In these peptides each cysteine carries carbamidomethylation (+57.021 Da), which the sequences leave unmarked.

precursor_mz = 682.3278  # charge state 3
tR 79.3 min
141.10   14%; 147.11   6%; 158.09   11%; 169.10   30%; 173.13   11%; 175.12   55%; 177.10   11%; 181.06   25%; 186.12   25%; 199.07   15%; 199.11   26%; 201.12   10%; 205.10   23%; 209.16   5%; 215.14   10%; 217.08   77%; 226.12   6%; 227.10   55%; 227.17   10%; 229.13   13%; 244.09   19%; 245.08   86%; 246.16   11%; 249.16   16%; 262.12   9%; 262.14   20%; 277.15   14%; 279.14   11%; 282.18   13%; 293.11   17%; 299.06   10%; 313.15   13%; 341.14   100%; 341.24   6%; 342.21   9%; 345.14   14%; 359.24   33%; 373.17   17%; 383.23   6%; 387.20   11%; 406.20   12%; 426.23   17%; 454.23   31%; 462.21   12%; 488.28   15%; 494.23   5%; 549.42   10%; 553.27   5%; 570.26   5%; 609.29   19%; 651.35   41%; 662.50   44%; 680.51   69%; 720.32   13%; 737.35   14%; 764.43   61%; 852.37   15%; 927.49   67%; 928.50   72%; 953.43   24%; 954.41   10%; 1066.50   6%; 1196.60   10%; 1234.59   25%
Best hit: DEIPENLPAITDQFAEDK
Conf.: very strong, 99%
Mods: none
Theoretical neutral mass: 2043.9637 Da
Precursor error: -1.0 ppm
Explained intensity: 34%
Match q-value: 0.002
Source protein: Albumin (ALB, A0A6I9IHM8)
Order not fixed by the main ion series: D1-E2, I3-L7, P8-A9, A15-E16
Annotation:
341.14 int PEN
245.08 b2
217.08 a2
454.23 int IPEN
1234.59 y11
953.43 y8
262.14 y2
609.29 y5
373.17 y3-H2O
852.37 y7
345.14 int TDQ
737.35 y6
282.18 int LPA
720.32 y6-NH3
462.21 y4
1066.50 y9
147.11 y1
383.23 int PAIT

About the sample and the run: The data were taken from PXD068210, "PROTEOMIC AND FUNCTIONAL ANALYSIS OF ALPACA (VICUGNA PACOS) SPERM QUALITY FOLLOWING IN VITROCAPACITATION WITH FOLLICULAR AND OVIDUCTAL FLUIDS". This sample is of Vicugna pacos origin. Experimental condition: material: follicular fluid; time: preovulatory (7-9 mm follicles). enzyme=trypsin. Acquisition details: instrument Q Exactive, fragmentation HCD.